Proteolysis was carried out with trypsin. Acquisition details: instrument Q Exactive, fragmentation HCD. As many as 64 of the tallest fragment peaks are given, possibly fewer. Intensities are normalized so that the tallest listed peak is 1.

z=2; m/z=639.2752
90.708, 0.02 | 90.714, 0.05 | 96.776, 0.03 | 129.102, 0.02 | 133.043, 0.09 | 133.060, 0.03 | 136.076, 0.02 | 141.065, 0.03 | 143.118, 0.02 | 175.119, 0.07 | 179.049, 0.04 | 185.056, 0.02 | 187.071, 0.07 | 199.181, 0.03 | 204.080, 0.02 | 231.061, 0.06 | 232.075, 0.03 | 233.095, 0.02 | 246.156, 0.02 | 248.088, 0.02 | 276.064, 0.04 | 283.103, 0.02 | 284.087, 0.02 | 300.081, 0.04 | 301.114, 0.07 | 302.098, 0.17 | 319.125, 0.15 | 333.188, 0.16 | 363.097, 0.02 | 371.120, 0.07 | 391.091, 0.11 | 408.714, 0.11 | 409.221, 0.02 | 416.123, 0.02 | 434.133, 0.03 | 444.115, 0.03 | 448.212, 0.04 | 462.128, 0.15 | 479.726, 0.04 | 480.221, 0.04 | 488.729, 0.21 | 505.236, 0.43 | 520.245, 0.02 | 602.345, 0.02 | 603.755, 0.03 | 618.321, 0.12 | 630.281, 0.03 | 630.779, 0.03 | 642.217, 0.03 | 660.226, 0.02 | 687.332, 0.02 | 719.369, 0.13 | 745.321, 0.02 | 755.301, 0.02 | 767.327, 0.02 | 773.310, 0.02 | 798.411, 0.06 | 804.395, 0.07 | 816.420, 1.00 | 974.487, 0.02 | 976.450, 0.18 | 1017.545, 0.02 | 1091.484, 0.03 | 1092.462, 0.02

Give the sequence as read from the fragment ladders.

Precursor record: m/z 639.2752 | charge 2+ | neutral mass 1276.536 Da.

y series, read from the C-terminus, beginning at water plus a proton (19.018):
y1 175.119: +156.101 = R
y2 246.156: +71.037 = A
y3 333.188: +87.032 = S
y4 448.212: +115.024 = D
y5 505.236: +57.024 = G
y6 618.321: +113.085 = L/I
y7 719.369: +101.048 = T
y8 816.420: +97.051 = P
y9 976.450: +160.030 = C(+57.02)
y10 1091.484: +115.034 = D
MH+ exceeds the last y ion by 186.06, corresponding to a gap that may be A + D, or E + G (this step gives no order)

b series (read from the N-terminus; start 1.007, a proton):
b(n) 187.071: +186.064 = a gap that may be W, or A + D, or E + G (this step gives no order)
b(n) 302.098: +115.027 = D
b(n) 462.128: +160.030 = C(+57.02)
b(n) 660.226: +198.098 = a gap that may be P + T (this step gives no order)
b(n) 773.310: +113.084 = L/I

These steps get as far as <186.064>DC[Carbamidomethyl]PTLGDSAR, leaving the gaps open. Any L could be I.

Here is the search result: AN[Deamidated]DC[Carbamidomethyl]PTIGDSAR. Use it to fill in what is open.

The gap of 186.064 is AN[Deamidated], calculated 186.064.
Whole peptide: calculated 1276.535 Da, measured 1276.536.

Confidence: confident, 99%
Annotated peaks:
imm. C(cam)	133.043
y1	175.119
b2	187.071
N[Deamidated]D internal	231.061
y2	246.156
DC[Carbamidomethyl] internal	276.064
b3-H2O	284.087
b3	302.098
y3	333.188
N[Deamidated]DC[Carbamidomethyl] internal	391.091
y8²⁺	408.714
a4	434.133
b4-H2O	444.115
y4	448.212
b4	462.128
y9-H2O²⁺	479.726
y9-NH3²⁺	480.221
y9²⁺	488.729
y5	505.236
y11²⁺	603.755
y6	618.321
b6-H2O	642.217
b6	660.226
y7	719.369
a7	745.321
b7-H2O	755.301
b7	773.310
y8-H2O	798.411
y8	816.420
y9	976.450
y10	1091.484